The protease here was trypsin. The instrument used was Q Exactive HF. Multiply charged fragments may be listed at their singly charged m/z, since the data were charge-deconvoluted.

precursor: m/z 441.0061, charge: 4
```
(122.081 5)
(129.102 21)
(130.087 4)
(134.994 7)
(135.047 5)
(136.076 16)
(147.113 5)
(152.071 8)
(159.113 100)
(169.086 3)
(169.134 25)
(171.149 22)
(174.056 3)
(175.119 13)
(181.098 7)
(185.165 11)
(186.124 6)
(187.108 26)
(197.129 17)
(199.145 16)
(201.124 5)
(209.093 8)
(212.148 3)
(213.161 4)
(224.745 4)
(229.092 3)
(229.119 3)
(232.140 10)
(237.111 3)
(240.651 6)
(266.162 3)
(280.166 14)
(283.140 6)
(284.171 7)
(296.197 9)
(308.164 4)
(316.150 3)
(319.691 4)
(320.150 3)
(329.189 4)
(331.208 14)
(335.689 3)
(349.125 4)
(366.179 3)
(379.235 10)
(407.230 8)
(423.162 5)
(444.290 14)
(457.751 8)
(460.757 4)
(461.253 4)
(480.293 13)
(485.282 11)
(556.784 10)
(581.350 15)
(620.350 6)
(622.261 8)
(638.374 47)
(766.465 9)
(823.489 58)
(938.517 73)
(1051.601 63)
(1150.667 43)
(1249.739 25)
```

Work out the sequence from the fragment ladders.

The precursor at m/z 441.0061, charge 4+, has a neutral mass of 1759.995 Da.

For the y series, read from the C-terminus and start from water plus a proton (19.018):
y1 175.119: +156.101 = R
y2 232.140: +57.021 = G
y3 331.208: +99.068 = V
y4 444.290: +113.082 = L/I
y5 581.350: +137.060 = H
y6 638.374: +57.024 = G
y7 766.465: +128.091 = K
y(n) 1051.601: +285.136 = possibly E + R, or V + W (order not shown)
y(n) 1150.667: +99.066 = V
y(n) 1249.739: +99.072 = V
Delta mass, final y ion to intact peptide (MH+): 511.26 = a gap (residues unknown)

b series, N-terminal end first, starting from the mass of a proton (1.007):
b2 187.108: +186.101 = possibly S + V (order not shown)
b3 316.150: +129.042 = E
b(n) 823.489: +507.339 = a gap (residues unknown)
b(n) 938.517: +115.028 = D

Between the cleavages of b 316.150 and y 1249.739, by the precursor mass: 196.12 = possibly P + V (order not shown)
Between the cleavages of b 823.489 and y 1051.601, by the precursor mass: 113.08 = L/I
Between the cleavages of b 938.517 and y 766.465, by the precursor mass: 57.03 = G

From these steps alone: <gap 186.101>E<gap 196.12>VVLDGKGHLVGR. L = Leu or Ile.

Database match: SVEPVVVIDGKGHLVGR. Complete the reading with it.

SV weighs 186.100, for the gap of 186.101.
PV weighs 196.121, for the gap of 196.12.
The peptide's calculated mass is 1759.994 Da.

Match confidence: firm
Marked peaks: 159.113 a(2), 169.134 internal-PV-CO, 171.149 internal-VV-CO, 175.119 y(1), 185.165 internal-VI-CO, 186.124 internal-GK, 187.108 b(2), 197.129 internal-PV, 199.145 internal-VV, 201.124 internal-VE-CO, 213.161 internal-VI, 229.119 internal-VE, 232.140 y(2), 296.197 internal-PVV, 316.150 b(3), 319.691 y(6) 2+, 331.208 y(3), 444.290 y(4), 460.757 y(9)-H2O 2+, 461.253 y(9)-NH3 2+, 581.350 y(5), 638.374 y(6), 766.465 y(7), 823.489 b(8), 938.517 b(9), 1051.601 y(10), 1150.667 y(11), 1249.739 y(12)